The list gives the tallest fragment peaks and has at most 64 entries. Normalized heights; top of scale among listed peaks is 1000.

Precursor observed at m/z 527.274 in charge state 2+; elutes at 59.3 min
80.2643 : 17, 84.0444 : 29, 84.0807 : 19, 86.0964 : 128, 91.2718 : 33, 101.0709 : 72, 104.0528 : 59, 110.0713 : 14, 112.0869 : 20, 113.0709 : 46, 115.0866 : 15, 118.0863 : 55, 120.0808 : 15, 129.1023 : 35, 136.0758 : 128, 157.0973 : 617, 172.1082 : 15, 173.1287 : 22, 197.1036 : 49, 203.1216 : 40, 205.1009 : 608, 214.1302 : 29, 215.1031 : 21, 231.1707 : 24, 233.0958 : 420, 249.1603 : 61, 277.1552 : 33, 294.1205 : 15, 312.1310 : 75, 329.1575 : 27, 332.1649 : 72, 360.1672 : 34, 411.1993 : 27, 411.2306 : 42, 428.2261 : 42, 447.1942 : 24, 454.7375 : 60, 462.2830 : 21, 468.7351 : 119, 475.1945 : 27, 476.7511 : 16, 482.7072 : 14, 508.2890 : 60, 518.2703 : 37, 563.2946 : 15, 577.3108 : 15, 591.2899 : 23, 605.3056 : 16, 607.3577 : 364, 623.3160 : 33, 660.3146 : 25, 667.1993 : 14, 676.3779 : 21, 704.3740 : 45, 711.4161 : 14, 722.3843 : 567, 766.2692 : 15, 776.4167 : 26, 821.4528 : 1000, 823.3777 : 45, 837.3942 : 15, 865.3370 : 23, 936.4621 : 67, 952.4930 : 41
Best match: TMVDGRYLV, 0.99
Mods: none
Calculated monoisotopic mass: 1052.5325 Da
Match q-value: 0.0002
Fragment assignments:
mz,ion
86.0964,imm. L/I
104.0528,imm. M
112.0869,imm. R-NH3
118.0863,y1+
136.0758,imm. Y
205.1009,a2+
214.1302,GR internal
215.1031,VD internal
231.1707,y2+
233.0958,b2+
249.1603,YL-CO internal
277.1552,YL internal
329.1575,DGR internal
332.1649,b3+
411.2306,y7++
428.2261,VDGR internal
447.1942,b4+
468.7351,b8++
476.7511,y8++
518.2703,prec-H2O++
607.3577,y5+
660.3146,b6+
704.3740,y6-H2O+
722.3843,y6+
821.4528,y7+
823.3777,b7+
936.4621,b8+
952.4930,y8+

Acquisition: Sampled organism(s): Homo sapiens. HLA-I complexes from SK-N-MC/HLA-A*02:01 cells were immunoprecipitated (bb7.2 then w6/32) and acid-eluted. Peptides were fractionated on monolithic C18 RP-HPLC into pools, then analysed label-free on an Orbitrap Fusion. Experimental condition: run type: fraction series; strain: SK-N-MC expressing HLA-A*02:01; material: cells; health: Ewing sarcoma; treatment: interferon gamma; dose: 100 IU/mL; time: 24 h; extract: HLA class I peptides (bb7.2 immunoprecipitation); fraction: 9. The peptides were analyzed without enzymatic digestion. The instrument in this experiment was Orbitrap Fusion; ions were fragmented by HCD.